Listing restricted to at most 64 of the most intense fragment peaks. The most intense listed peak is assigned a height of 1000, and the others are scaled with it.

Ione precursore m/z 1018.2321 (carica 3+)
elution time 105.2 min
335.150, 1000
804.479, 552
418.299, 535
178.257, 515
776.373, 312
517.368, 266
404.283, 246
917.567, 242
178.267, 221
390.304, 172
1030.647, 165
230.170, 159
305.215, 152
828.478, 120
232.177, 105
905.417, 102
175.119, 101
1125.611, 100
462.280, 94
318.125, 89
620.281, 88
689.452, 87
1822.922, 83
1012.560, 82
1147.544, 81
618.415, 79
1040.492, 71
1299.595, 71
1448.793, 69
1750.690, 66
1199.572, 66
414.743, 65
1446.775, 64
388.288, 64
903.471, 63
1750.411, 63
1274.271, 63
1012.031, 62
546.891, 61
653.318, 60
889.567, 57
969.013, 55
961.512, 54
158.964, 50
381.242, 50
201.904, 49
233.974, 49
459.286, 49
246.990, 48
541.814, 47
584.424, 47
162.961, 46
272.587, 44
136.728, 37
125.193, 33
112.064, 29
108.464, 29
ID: (+304.21)-LVTADIITVENK(+304.21)ELEGVLGDC(+57.02)R
Confidence: 0.99
PTMs: a TMTpro tag on the N-terminus, a TMTpro tag on K12 and carbamidomethylation on C21 | Elemental formula: C120[13C]14H228N30[15N]4O43S | Monoisotopic mass: 3051.6771 Da | Error: -0.9 ppm | Share of listed intensity explained: 58% | Cleavages seen: 14 of 21 | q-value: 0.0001 | Source protein: Arsenite methyltransferase (As3mt, Q91WU5) | Organism: Mus musculus
What each peak is: 335.150 is y(2)+, 804.479 is b(5)+, 418.299 is b(1)+, 776.373 is y(7)+, 517.368 is b(2)+, 917.567 is b(6)+, 390.304 is a(1)+, 1030.647 is b(7)+, 305.215 is cleaved tag, 905.417 is y(8)+, 175.119 is y(1)+, 318.125 is y(2)-NH3+, 620.281 is y(5)+, 689.452 is b(4)+, 1822.922 is y(13)+, 1012.560 is precursor-NH3+++, 1147.544 is y(10)+, 618.415 is b(3)+, 1012.031 is y(15)++, 889.567 is a(6)+

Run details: Sample source (organism): Mus musculus. Sample conditions: material: heart. Protease used: trypsin. The measurements used Orbitrap Fusion Lumos as the mass spectrometer and HCD for fragmentation.